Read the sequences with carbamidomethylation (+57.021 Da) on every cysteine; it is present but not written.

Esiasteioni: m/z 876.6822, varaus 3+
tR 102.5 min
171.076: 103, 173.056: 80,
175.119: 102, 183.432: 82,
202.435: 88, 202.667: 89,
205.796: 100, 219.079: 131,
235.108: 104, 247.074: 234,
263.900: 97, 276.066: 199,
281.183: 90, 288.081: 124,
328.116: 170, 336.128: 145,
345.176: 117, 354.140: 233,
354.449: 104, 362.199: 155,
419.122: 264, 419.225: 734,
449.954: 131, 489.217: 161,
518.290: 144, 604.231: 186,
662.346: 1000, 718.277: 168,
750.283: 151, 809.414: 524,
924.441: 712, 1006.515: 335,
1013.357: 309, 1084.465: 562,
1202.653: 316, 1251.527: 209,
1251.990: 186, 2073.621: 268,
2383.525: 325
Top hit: TDHYSYMDMGDDLCDFGSVGNTK 0.90
Formula: C109H158N28O42S3
Theoretical neutral mass: 2627.0251 Da
Precursor mass error: -0.1 ppm
Share of listed intensity explained: 63%
Measured neutral mass: 2627.025 Da
Order not fixed by the main ion series: T1-H3, Y4-S5, Y6-D8, M9-L13, G17-S18, N21-K23
Fragment matches: 662.346: y7, 419.225: y4, 924.441: y9, 1084.465: y10, 809.414: y8, 1013.357: b8, 419.122: int DMGD, 247.074: int MD, 354.140: b3, 276.066: int CD, 604.231: b5, 362.199: y3, 336.128: b3-18, 518.290: y5, 219.079: int MD-28, 288.081: int GDD, 345.176: y3-17, 173.056: int GD

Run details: The sample: organism: Carassius carassius. enzyme=trypsin. Mass spectrometer: Q Exactive.